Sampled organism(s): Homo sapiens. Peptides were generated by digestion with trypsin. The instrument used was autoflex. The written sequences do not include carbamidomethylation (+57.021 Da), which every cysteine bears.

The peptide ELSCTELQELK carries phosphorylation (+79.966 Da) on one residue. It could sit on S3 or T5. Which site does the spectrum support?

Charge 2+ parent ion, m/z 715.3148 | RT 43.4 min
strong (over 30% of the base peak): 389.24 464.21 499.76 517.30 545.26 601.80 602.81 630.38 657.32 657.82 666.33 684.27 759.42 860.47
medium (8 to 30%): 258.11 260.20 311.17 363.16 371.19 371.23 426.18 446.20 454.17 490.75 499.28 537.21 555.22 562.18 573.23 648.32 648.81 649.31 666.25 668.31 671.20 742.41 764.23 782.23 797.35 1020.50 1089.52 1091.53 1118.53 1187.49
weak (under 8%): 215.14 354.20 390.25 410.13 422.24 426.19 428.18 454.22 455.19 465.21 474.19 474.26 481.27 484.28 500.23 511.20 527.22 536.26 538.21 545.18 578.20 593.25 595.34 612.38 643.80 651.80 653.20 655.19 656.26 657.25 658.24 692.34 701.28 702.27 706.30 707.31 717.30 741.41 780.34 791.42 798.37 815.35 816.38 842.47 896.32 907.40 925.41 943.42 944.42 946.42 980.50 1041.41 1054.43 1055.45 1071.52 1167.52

It is S3, and not T5, that fits b3 at 410.13, y7 at 860.47 and y8 at 1020.50. The modified site is S3, giving ELS[Phospho]CTELQELK.

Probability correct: 99%
Assigned peaks:
260.20	y2
389.24	y3
517.30	y4
630.38	y5
759.42	y6
860.47	y7
1020.50	y8
1187.49	y9
410.13	b3
671.20	b5
371.23	y3-H2O
499.28	y4-H2O
741.41	y6-H2O
842.47	y7-H2O
1089.52	y9-H3PO4
545.26	y9-H3PO4^2+
601.80	y10-H3PO4^2+
573.23	b5-H3PO4
653.20	b5-H2O
702.27	b6-H3PO4
782.23	b6-H2O
815.35	b7-H3PO4
943.42	b8-H3PO4
215.14	a2
666.33	prec-H3PO4^2+
706.30	prec-H2O^2+
258.11	int QE
371.19	int ELQ
944.42	b8-H3PO4 iso1